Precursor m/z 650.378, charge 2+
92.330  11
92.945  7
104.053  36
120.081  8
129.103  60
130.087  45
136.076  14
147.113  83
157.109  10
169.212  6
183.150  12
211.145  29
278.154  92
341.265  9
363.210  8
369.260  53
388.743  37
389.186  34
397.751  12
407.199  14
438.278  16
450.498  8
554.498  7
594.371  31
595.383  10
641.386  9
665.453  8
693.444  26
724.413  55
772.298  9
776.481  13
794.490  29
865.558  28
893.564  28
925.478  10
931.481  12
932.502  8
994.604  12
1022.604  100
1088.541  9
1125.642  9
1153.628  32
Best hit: RVIPQVTVEMK
Estimated confidence: 99%
Modifications: none
Molecular formula: C57H102N16O16S
Monoisotopic mass: 1298.7380 Da
Explained intensity: 81%
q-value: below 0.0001
From protein: DNA topoisomerase 2-alpha (Top2a, Q01320)
Protein's organism: Mus musculus
Residues whose order the peaks leave open: R1-I3, P4-Q5
Marked peaks:
m/z 1022.604: b9
m/z 278.154: y2
m/z 147.113: y1
m/z 129.103: y1-H2O
m/z 369.260: b3
m/z 130.087: y1-NH3
m/z 388.743: b7-H2O++
m/z 104.053: immonium M
m/z 389.186: y3-H2O
m/z 1153.628: b10
m/z 594.371: b5
m/z 794.490: b7
m/z 211.145: internal-IP
m/z 893.564: b8
m/z 865.558: a8
m/z 693.444: b6
m/z 438.278: b8-H2O++
m/z 407.199: y3
m/z 776.481: b7-H2O
m/z 994.604: a9
m/z 931.481: y8
m/z 397.751: b7++
m/z 183.150: internal-IP-CO
m/z 1125.642: y10-H2O
m/z 341.265: a3

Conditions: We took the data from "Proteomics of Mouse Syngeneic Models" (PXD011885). The sample was taken from Mus musculus. Experimental condition: strain: LLCsr; tumor type: lung cancer; extract: membrane-enriched fraction. For digestion, trypsin was used. Acquisition details: instrument Q Exactive, fragmentation HCD.